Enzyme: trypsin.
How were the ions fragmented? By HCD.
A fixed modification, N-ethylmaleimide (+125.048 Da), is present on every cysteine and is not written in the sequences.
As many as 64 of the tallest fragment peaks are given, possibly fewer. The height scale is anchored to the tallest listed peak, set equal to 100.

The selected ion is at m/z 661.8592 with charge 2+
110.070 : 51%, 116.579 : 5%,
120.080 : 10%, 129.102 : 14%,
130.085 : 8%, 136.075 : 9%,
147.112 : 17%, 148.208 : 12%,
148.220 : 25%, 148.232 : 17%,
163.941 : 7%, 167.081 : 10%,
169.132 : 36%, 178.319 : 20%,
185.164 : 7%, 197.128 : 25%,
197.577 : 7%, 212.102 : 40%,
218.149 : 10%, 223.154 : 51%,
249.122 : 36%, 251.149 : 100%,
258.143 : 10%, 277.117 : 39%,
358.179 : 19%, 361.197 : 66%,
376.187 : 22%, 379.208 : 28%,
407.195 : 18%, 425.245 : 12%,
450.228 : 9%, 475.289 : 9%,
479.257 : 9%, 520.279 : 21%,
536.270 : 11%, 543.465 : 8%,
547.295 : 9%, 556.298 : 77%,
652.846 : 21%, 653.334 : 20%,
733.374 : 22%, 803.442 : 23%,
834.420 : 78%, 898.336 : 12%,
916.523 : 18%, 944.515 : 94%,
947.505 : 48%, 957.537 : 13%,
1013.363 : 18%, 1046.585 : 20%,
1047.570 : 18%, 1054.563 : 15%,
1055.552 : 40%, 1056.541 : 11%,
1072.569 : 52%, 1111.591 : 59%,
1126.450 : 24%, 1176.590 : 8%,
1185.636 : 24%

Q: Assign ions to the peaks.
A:
mz,ion
147.112,y1 +K
407.195,y3 +ME
520.279,y4 +I
944.515,y8
1072.569,y9 +Q
1185.636,y10 +L
251.149,b2 +HL
379.208,b3 +Q
803.442,b7
916.523,b8 +I
1047.570,b9 +M
1176.590,b10 +E
129.102,y1-H2O
130.085,y1-NH3
258.143,y2-H2O
1054.563,y9-H2O
1055.552,y9-NH3
361.197,b3-H2O
223.154,a2
652.846,precursor-H2O^2
169.132,int PV-CO
197.128,int PV
110.070,imm H

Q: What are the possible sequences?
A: HLQPVLDIMEK (prob. 99%)